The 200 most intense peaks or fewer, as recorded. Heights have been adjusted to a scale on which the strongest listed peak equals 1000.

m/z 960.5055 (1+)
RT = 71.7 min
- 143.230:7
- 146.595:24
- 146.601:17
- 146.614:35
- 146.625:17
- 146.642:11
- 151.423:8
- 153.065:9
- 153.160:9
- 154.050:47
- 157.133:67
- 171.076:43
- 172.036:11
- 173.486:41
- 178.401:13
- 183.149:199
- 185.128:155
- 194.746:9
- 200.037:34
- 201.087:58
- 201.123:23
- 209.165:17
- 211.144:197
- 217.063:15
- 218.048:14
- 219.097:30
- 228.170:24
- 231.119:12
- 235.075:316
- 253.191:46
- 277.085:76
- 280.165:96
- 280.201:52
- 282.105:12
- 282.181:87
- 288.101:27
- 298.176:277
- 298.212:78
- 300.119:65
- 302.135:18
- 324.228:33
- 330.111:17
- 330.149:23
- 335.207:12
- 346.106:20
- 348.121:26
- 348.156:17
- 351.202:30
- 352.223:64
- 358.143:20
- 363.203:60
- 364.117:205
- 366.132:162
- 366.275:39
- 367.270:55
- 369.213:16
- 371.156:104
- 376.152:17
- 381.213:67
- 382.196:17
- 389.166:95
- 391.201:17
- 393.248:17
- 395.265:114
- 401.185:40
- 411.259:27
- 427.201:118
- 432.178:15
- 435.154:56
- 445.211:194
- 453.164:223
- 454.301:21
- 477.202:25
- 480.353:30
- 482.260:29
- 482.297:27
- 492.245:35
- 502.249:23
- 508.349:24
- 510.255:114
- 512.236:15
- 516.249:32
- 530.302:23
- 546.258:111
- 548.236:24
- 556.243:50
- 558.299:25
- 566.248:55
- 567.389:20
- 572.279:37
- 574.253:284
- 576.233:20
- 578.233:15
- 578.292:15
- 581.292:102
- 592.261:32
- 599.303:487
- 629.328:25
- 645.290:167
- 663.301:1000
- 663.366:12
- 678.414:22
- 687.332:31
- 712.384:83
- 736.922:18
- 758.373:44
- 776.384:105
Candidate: ALLPLSM[Oxidation]EA, high
Modified residues: oxidation on M7 | Chemical formula: C42H73N9O14S | Calculated monoisotopic mass: 959.4998 Da | Precursor error: -1.6 ppm | Matched intensity: 59% | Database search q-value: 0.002 | From protein: Ras-responsive element-binding protein 1 (RREB1, Q92766) | Location: 604-612 | Taxon: Homo sapiens
Fragment assignments: 663.301 = y_6; 599.303 = y_6-CH4SO; 574.253 = internal-PLSM[Oxidation]E; 298.176 = internal-PLS; 453.164 = y_4; 364.117 = internal-SM[Oxidation]E; 445.211 = internal-PLSM[Oxidation]; 645.290 = y_6-H2O; 366.132 = y_3; 185.128 = b_2; 395.265 = b_4; 776.384 = y_7; 280.165 = internal-PLS-H2O; 389.166 = y_4-CH4SO; 712.384 = y_7-CH4SO; 298.212 = b_3; 157.133 = a_2; 201.087 = y_2-H2O; 435.154 = y_4-H2O; 367.270 = a_4; 566.248 = y_5; 758.373 = y_7-H2O; 324.228 = internal-LLP; 219.097 = y_2; 480.353 = a_5; 411.259 = internal-LPLS; 348.121 = y_3-H2O; 477.202 = internal-LSM[Oxidation]E; 508.349 = b_5; 548.236 = y_5-H2O; 502.249 = y_5-CH4SO; 330.149 = internal-LSM[Oxidation]-H2O; 678.414 = b_7-CH4SO; 346.106 = internal-SM[Oxidation]E-H2O; 302.135 = y_3-CH4SO; 348.156 = internal-LSM[Oxidation]

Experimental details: The analysed material came from Homo sapiens. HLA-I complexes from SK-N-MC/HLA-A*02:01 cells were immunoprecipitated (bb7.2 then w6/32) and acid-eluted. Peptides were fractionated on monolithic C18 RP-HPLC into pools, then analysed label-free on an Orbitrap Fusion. Sample conditions: run type: fraction series; strain: SK-N-MC expressing HLA-A*02:01; material: cells; health: Ewing sarcoma; treatment: untreated; extract: HLA class I peptides (bb7.2 immunoprecipitation); fraction: 7. Was there a digestion step? No, the peptides were measured without protease treatment. Instrument | Orbitrap Fusion.